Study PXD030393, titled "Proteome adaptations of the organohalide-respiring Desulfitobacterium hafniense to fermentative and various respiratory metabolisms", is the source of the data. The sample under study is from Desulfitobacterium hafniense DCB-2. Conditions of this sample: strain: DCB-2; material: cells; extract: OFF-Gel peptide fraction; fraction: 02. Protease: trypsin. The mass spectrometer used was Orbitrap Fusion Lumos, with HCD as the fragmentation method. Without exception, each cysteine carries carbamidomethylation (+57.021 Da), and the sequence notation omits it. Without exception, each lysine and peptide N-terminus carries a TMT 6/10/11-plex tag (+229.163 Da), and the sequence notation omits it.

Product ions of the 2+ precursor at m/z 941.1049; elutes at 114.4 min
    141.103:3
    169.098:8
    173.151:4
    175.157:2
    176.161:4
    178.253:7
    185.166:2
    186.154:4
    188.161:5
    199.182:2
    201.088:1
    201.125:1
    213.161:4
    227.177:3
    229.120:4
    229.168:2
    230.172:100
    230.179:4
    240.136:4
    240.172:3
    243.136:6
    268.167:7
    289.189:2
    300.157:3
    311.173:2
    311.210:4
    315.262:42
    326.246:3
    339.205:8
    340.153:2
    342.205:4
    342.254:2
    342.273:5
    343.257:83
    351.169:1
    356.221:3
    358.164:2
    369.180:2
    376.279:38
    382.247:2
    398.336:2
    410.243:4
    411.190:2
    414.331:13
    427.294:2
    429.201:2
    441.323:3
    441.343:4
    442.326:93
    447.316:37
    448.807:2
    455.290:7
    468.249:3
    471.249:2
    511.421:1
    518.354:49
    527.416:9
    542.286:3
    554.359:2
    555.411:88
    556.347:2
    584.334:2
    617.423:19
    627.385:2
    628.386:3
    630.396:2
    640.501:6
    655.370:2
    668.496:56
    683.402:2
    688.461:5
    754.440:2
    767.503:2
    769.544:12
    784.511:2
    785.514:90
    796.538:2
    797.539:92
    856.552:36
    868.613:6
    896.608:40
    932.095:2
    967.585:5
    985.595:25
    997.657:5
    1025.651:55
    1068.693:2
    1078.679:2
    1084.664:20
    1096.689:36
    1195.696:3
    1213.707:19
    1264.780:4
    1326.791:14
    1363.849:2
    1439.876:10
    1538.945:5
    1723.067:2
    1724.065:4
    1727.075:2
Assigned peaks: 141.10 is int(AP-CO) | 169.10 is int(AP) | 185.17 is int(VL-CO) | 199.18 is int(LL-CO) | 201.09 is int(EA) | 201.13 is int(EV-CO) | 213.16 is int(VL) | 227.18 is int(LL) | 229.12 is int(EV) | 230.17 is tag ion | 240.14 is int(APA) | 243.14 is int(LE) | 268.17 is int(PAV) | 300.16 is int(VEA) | 315.26 is a1 | 326.25 is int(VLL) | 339.21 is int(APAV) | 340.15 is int(EVE-H2O) | 342.21 is int(LEV) | 343.26 is b1 | 356.22 is int(LLE) | 358.16 is int(EVE) | 369.18 is int(EAPA) | 376.28 is y1 | 410.24 is int(PAVAA) | 414.33 is a2 | 429.20 is int(EVEA) | 442.33 is b2 | 447.32 is y2 | 455.29 is int(VLLE) | 471.25 is int(LEVE) | 518.35 is y3 | 527.42 is a3 | 555.41 is b3 | 617.42 is y4 | 640.50 is a4 | 668.50 is b4 | 688.46 is y5 | 769.54 is a5 | 785.51 is y6 | 797.54 is b5 | 856.55 is y7 | 868.61 is a6 | 896.61 is b6 | 932.10 is parent-H2O 2+ | 967.59 is y8-H2O | 985.60 is y8 | 997.66 is a7 | 1025.65 is b7 | 1068.69 is a8 | 1078.68 is b8-H2O | 1084.66 is y9 | 1096.69 is b8 | 1195.70 is y10-H2O | 1213.71 is y10 | 1264.78 is b10 | 1326.79 is y11 | 1363.85 is b11 | 1439.88 is y12 | 1538.95 is y13
Top candidate: IVLLEVEAPAVAAK (99%)
PTMs: only the fixed ones
Calculated monoisotopic mass: 1880.1752 Da
Cleavages seen: 13 of 13
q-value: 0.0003